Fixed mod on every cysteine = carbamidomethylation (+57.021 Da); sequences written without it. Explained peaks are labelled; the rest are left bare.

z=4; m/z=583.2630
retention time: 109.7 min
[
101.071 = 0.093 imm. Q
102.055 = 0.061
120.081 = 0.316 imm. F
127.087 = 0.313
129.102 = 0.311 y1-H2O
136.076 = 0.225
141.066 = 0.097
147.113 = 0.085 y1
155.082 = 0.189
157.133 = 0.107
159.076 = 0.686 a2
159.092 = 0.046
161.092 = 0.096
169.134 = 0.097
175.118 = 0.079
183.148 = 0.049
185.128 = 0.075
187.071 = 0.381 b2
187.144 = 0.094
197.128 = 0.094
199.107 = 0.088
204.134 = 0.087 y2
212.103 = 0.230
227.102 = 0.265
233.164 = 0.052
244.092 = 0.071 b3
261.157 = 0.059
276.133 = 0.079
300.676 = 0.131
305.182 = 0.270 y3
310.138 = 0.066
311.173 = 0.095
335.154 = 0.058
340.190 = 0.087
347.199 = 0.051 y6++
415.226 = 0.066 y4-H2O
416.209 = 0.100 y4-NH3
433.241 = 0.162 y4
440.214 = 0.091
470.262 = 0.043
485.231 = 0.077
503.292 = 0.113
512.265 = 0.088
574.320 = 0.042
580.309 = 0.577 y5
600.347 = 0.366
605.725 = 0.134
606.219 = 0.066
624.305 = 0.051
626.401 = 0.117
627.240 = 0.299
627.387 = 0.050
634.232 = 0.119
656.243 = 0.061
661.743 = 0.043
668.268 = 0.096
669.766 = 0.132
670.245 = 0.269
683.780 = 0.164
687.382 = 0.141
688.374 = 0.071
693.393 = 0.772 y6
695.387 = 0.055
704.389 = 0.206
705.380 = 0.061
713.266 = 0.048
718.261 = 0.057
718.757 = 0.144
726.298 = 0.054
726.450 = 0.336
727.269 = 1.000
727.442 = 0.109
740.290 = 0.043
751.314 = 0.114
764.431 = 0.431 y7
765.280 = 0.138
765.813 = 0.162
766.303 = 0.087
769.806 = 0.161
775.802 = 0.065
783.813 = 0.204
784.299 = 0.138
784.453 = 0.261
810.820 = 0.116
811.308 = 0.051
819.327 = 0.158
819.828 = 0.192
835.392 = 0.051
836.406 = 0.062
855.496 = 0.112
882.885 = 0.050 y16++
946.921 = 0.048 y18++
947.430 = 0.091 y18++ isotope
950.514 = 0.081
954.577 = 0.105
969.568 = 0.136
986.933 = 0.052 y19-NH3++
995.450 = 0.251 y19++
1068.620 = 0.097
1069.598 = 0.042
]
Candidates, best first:
* DAGPPGASSNGFNENLALFQTGK with a calcium ion in place of two protons (+37.947 Da) (unlocalised): 90%
Measured neutral mass: 2329.023 Da

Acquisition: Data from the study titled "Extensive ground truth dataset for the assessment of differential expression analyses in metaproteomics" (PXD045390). The protease here was trypsin. Instrument: Orbitrap Exploris 480, HCD.